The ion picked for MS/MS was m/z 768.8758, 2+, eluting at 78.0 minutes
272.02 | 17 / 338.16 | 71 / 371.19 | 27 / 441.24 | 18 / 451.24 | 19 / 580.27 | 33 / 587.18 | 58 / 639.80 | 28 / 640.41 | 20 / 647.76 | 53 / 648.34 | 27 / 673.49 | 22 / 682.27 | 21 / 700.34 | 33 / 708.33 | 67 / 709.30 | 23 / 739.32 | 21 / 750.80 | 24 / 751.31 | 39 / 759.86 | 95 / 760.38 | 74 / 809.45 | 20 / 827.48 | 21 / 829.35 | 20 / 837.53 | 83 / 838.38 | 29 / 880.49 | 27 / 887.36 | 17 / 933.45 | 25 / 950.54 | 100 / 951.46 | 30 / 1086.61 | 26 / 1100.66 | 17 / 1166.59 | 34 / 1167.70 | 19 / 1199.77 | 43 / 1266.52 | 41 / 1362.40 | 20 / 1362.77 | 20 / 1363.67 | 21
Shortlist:
1) LEQSELEQEIYR 99%
Formula: C66H105N17O25
Mass error: -6.3 ppm
Matched intensity: 69%
Bond coverage: 9 of 11
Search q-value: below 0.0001
Source protein: Coiled-coil domain-containing protein 39 (AB1Y20_001990, A0AB34J9Q3)
Order not shown by the fragments: L1-E2, S4-E5
What each peak is:
272.02 | 17 (unknown) / 338.16 | 71 (y2) / 371.19 | 27 (b3) / 441.24 | 18 (b4-17) / 451.24 | 19 (y3) / 580.27 | 33 (y4) / 587.18 | 58 (b5) / 639.80 | 28 (unknown) / 640.41 | 20 (unknown) / 647.76 | 53 (y10^2+) / 648.34 | 27 (unknown) / 673.49 | 22 (unknown) / 682.27 | 21 (b6-18) / 700.34 | 33 (b6) / 708.33 | 67 (y5) / 709.30 | 23 (y5 13C) / 739.32 | 21 (unknown) / 750.80 | 24 (unknown) / 751.31 | 39 (unknown) / 759.86 | 95 (precursor-18^2+) / 760.38 | 74 (unknown) / 809.45 | 20 (unknown) / 827.48 | 21 (unknown) / 829.35 | 20 (b7) / 837.53 | 83 (y6) / 838.38 | 29 (y6 13C) / 880.49 | 27 (unknown) / 887.36 | 17 (unknown) / 933.45 | 25 (y7-17) / 950.54 | 100 (y7) / 951.46 | 30 (y7 13C) / 1086.61 | 26 (b9) / 1100.66 | 17 (unknown) / 1166.59 | 34 (y9) / 1167.70 | 19 (y9 13C) / 1199.77 | 43 (b10) / 1266.52 | 41 (unknown) / 1362.40 | 20 (unknown) / 1362.77 | 20 (b11) / 1363.67 | 21 (b11 13C)

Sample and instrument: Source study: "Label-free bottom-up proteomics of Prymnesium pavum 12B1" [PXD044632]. Organism: Prymnesium parvum. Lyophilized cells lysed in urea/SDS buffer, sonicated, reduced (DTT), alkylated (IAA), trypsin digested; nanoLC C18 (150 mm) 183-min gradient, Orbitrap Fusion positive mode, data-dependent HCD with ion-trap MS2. Conditions of this sample: strain: 12B1; material: lyophilized cell pellet; extract: tryptic peptides (urea/SDS lysate). The proteins underwent trypsin digestion. Tandem mass spectra were obtained on Orbitrap Fusion by means of CID fragmentation. Expect fragment mass errors of up to 0.5 m/z.